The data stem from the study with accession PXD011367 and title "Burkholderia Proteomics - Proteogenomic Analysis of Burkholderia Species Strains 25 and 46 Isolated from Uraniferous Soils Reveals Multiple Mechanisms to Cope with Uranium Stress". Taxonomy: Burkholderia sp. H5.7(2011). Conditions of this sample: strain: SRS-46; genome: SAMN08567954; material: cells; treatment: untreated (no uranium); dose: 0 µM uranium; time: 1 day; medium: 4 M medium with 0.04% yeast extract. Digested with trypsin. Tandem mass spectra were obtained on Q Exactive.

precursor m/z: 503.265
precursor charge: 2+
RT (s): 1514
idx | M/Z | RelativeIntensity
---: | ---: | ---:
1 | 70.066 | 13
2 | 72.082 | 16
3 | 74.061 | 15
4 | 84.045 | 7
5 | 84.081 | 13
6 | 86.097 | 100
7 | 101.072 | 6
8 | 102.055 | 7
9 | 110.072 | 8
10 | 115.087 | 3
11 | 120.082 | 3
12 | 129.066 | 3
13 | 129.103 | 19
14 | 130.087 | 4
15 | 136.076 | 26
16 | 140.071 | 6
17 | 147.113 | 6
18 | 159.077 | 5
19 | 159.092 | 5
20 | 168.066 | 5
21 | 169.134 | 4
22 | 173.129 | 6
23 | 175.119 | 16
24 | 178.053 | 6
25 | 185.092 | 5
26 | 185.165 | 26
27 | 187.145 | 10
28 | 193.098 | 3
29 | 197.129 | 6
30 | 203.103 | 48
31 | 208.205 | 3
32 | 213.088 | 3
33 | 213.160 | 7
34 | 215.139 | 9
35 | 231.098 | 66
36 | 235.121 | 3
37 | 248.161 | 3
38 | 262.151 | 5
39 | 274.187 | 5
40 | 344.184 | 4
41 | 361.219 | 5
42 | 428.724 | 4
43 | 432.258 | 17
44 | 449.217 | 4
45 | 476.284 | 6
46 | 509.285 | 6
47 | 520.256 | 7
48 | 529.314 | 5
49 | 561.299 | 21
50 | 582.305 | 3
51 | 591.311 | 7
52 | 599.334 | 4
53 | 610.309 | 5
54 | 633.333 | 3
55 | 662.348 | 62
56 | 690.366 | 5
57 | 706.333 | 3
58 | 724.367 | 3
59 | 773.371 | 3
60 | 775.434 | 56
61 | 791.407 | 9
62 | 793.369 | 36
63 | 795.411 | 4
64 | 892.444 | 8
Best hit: TEITEAVSR 0.99
Backbone bonds with an ion: 7 of 8 | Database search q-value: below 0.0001 | Measured neutral mass: 1004.515 Da
Ions assigned:
imm V 72.082
a(1) 74.061
imm E-H2O 84.045
imm L/I 86.097
imm E 102.055
y(1) 175.119
int(IT-CO) 187.145
int(IT-H2O) 197.129
a(2) 203.103
b(2)-H2O 213.088
int(IT) 215.139
b(2) 231.098
y(2) 262.151
b(3) 344.184
y(3) 361.219
y(4) 432.258
y(5) 561.299
y(6) 662.348
y(7) 775.434